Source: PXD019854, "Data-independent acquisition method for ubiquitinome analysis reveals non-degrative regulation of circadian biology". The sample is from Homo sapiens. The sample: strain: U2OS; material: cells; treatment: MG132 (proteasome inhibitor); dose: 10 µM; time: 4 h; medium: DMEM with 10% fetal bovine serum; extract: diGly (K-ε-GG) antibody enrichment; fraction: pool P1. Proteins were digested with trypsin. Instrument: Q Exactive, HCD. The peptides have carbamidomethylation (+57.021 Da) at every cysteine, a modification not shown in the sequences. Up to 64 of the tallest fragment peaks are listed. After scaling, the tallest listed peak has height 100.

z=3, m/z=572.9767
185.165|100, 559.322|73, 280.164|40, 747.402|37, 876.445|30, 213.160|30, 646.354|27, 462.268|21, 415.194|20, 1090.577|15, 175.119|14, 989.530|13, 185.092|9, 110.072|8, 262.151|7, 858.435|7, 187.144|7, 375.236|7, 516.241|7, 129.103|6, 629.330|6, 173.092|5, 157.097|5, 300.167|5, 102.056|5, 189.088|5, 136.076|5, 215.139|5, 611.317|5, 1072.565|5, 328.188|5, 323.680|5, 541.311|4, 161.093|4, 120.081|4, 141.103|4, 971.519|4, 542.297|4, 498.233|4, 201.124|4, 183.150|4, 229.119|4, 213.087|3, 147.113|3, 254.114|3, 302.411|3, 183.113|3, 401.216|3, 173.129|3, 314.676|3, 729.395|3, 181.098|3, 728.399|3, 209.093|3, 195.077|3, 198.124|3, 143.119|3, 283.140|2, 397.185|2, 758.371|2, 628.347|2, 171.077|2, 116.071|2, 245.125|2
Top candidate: VLDGK(+114.04)TIETSPSLSR
P(correct): 0.99
Could also be: nothing close
Mods: a diglycine remnant of ubiquitin on K5; Formula: C72H125N21O27; Explained intensity: 87%; Bond coverage: 12 of 14; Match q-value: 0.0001; Protein: Fanconi anemia group I protein (FANCI, Q9NVI1); Organism: Homo sapiens; Order not shown by the fragments: V1-L2, G4-K5
Ion assignments:
- 102.056: immonium E
- 157.097: int SP-CO
- 161.093: int TS-CO
- 171.077: int TS-H2O
- 173.129: int SL-CO
- 175.119: y1
- 183.113: int SL-H2O
- 185.092: int SP
- 185.165: a2
- 187.144: int TI-CO
- 189.088: int TS
- 201.124: int SL
- 213.160: b2
- 215.139: int TI
- 229.119: int LD
- 245.125: y2-NH3
- 262.151: y2
- 280.164: y5 2+
- 300.167: int GK(+114.04)
- 314.676: y6-H2O 2+
- 323.680: y6 2+
- 328.188: b3
- 375.236: y3
- 401.216: int GK(+114.04)T
- 415.194: int DGK(+114.04)
- 462.268: y4
- 516.241: int DGK(+114.04)T
- 541.311: y5-H2O
- 542.297: y5-NH3
- 559.322: y5
- 628.347: y6-H2O
- 629.330: y6-NH3
- 646.354: y6
- 728.399: b6
- 729.395: y7-H2O
- 747.402: y7
- 858.435: y8-H2O
- 876.445: y8
- 971.519: y9-H2O
- 989.530: y9
- 1072.565: y10-H2O
- 1090.577: y10